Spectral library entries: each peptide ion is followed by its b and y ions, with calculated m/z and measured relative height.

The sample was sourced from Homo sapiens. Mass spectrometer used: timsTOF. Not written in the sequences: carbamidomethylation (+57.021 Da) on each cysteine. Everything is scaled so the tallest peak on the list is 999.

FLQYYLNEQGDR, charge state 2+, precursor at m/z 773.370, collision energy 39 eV
BEGIN PEAKS
{1285.581, 387} <y10>
{1157.522, 430} <y9>
{994.459, 687} <y8>
{831.396, 999} <y7>
{828.429, 752} <b6>
{718.311, 387} <y6>
{715.345, 354} <b5>
{604.269, 634} <y5>
{389.218, 784} <b3>
END PEAKS

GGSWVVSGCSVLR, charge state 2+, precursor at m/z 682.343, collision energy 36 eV
BEGIN PEAKS
{976.524, 606} <y9>
{877.456, 434} <y8>
{778.388, 401} <y7>
{691.356, 999} <y6>
{634.334, 761} <y5>
{487.230, 532} <b5>
{288.203, 704} <y2>
END PEAKS

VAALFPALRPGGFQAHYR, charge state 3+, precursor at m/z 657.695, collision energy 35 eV
BEGIN PEAKS
{1188.602, 309} <y10>
{1093.652, 359} <b11>
{1036.630, 519} <b10>
{1032.501, 546} <y9>
{936.505, 905} <y17^2>
{900.986, 475} <y16^2>
{865.468, 684} <y15^2>
{808.926, 568} <y14^2>
{735.392, 999} <y13^2>
{686.865, 453} <y12^2>
{651.347, 469} <y11^2>
{594.805, 420} <y10^2>
{502.302, 144} <b5>
{475.241, 265} <y3>
{355.234, 800} <b4>
{338.182, 127} <y2>
{242.150, 596} <b3>
END PEAKS

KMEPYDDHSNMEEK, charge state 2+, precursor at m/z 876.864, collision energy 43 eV
BEGIN PEAKS
{1364.542, 863} <y11>
{989.399, 666} <y8>
{879.355, 247} <b7>
{874.372, 999} <y7>
{764.328, 333} <b6>
{737.313, 518} <y6>
{389.185, 321} <b3>
END PEAKS

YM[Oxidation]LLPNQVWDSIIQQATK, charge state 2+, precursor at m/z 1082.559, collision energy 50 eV
BEGIN PEAKS
{1627.844, 580} <y14>
{1189.621, 687} <y10>
{1003.542, 80} <y9>
{975.497, 892} <b8>
{801.483, 535} <y7>
{688.399, 392} <y6>
{575.315, 812} <y5>
{537.274, 606} <b4>
{447.256, 490} <y4>
{424.190, 999} <b3>
{319.198, 874} <y3>
{311.106, 482} <b2>
END PEAKS

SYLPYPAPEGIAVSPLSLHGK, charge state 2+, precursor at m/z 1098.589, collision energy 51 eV
BEGIN PEAKS
{1572.874, 430} <y16>
{1404.785, 240} <y14>
{1008.584, 569} <y10>
{838.478, 569} <y8>
{792.393, 999} <b7>
{751.446, 696} <y7>
{624.303, 860} <b5>
{364.187, 847} <b3>
{341.193, 835} <y3>
END PEAKS

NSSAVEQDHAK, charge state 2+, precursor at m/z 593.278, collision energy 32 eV
BEGIN PEAKS
{984.474, 500} <y9>
{897.442, 755} <y8>
{826.405, 655} <y7>
{727.337, 999} <y6>
{598.294, 411} <y5>
END PEAKS

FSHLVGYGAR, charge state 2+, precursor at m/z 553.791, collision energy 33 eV
BEGIN PEAKS
{872.474, 528} <y8>
{735.415, 999} <y7>
{641.341, 549} <b6>
{622.331, 732} <y6>
{584.319, 387} <b5>
{523.262, 422} <y5>
{485.251, 908} <b4>
END PEAKS